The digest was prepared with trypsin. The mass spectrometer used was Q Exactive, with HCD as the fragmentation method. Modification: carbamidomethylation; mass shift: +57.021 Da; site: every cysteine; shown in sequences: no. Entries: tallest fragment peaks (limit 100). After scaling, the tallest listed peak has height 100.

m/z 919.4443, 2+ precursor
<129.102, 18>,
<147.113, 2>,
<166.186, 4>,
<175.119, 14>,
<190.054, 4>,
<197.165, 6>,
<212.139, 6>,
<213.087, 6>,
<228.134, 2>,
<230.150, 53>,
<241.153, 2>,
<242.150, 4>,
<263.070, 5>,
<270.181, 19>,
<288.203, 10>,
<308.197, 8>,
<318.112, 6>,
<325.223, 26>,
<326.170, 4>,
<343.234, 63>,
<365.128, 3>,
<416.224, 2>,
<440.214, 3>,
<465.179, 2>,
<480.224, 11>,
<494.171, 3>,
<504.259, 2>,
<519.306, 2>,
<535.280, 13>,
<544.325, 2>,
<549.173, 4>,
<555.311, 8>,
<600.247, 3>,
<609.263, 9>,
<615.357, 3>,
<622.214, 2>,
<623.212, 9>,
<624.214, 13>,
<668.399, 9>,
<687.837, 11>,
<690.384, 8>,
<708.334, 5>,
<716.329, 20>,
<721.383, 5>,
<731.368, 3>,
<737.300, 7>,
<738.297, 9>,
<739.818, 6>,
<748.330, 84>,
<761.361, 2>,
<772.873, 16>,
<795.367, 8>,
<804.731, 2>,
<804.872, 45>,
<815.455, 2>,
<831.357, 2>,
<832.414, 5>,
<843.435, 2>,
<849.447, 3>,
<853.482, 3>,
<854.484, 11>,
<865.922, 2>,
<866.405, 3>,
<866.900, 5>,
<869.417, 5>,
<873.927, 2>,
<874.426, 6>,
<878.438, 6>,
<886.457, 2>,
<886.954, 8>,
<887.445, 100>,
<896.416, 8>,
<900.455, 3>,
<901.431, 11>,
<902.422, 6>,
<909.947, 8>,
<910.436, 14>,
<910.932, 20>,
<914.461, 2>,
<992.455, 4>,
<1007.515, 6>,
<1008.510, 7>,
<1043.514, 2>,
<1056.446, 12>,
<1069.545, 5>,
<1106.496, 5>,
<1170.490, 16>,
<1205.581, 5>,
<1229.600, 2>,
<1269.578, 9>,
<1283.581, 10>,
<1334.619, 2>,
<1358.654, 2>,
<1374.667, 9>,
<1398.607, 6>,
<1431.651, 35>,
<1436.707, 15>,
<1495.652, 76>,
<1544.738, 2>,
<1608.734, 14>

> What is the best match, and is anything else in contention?
TKLPDLNCTSVESAM[Oxidation]R
How sure: very strong, 99%

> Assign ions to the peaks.
887.445: precursor-CH4SO++ | 748.330: y13++ | 1495.652: y13 | 343.234: b3 | 230.150: b2 | 804.872: y14++ | 1431.651: y13-CH4SO | 325.223: b3-H2O | 910.932: precursor-NH3++ | 716.329: y13-CH4SO++ | 1170.490: y10 | 772.873: y14-CH4SO++ | 910.436: precursor-H2O++ | 175.119: y1 | 1608.734: y14 | 1056.446: y9 | 480.224: y4 | 1283.581: y11 | 668.399: b6 | 609.263: y5 | 795.367: y7 | 896.416: y8 | 555.311: b5 | 213.087: internal-PD | 739.818: y13-NH3++ | 1398.607: y12 | 212.139: b2-H2O | 708.334: y6 | 832.414: y8-CH4SO | 1106.496: y10-CH4SO | 326.170: internal-LPD | 440.214: internal-PDLN | 731.368: y7-CH4SO | 600.247: internal-PDLNC | 1358.654: b12 | 1043.514: b9 | 416.224: y4-CH4SO | 1544.738: y14-CH4SO | 228.134: internal-LN

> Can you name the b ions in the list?
b2, b3, b5, b6, b9 and b12.

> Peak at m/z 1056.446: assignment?
mz=1056.446; ion=y9; description=the last 9 residues (CTSVESAMR), charge 1+

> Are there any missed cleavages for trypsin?
1: after K2.

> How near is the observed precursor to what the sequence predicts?
Theoretical m/z 919.4428; mass error +1.7 ppm.